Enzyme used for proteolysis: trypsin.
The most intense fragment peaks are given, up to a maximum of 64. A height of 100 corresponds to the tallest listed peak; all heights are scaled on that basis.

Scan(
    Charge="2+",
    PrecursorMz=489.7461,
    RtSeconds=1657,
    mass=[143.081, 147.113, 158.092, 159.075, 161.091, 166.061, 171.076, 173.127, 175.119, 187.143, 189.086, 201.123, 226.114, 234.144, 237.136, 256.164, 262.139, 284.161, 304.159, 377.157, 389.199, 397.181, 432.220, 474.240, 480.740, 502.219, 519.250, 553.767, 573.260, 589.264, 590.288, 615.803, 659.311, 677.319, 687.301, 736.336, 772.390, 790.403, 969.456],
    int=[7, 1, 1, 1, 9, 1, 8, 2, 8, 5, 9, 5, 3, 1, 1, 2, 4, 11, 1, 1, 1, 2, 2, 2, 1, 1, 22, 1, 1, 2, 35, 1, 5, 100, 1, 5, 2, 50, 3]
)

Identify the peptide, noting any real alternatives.
STLSASQER (secure, 99%)

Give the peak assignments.
- y1-NH3, 158.092
- int. SA, 159.075
- a2, 161.091
- b2-H2O, 171.076
- int. LS-CO, 173.127
- y1, 175.119
- b2, 189.086
- int. LS, 201.123
- b3-H2O, 284.161
- y2, 304.159
- b4, 389.199
- y3, 432.220
- precursor-H2O²⁺, 480.740
- y4-NH3, 502.219
- y4, 519.250
- y5-NH3, 573.260
- y5, 590.288
- y6-H2O, 659.311
- y6, 677.319
- y7-H2O, 772.390
- y7, 790.403